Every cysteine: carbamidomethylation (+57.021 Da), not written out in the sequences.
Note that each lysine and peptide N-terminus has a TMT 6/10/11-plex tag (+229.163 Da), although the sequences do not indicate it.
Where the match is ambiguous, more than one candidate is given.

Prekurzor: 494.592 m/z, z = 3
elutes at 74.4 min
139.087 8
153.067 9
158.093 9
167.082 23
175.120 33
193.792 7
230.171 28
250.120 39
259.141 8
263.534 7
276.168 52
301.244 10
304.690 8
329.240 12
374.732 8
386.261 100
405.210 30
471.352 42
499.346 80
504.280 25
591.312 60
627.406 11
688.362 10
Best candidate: VGLQS[+79.9663]PSVETR (0.99)
Mods: phosphorylation on S5; Formula: C57[13C]4H106N16[15N]O23P; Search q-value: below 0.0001; Protein: Cullin-9 (Cul9, Q80TT8); Residues: 2436-2446
Fragment assignments: 175.120 y1 | 276.168 y2 | 405.210 y3 | 504.280 y4 | 591.312 y5 | 688.362 y6 | 329.240 b1 | 386.261 b2 | 499.346 b3 | 627.406 b4 | 158.093 y1-NH3 | 259.141 y2-NH3 | 301.244 a1 | 471.352 a3 | 230.171 whole tag

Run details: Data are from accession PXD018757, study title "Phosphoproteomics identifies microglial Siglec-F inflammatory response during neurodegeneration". The sample was sourced from Mus musculus. Recorded for this sample: method: TMT labelled, phosphopeptide enrichment, LC-MS/MS. The proteins had been digested by trypsin. Fragmentation was done with HCD.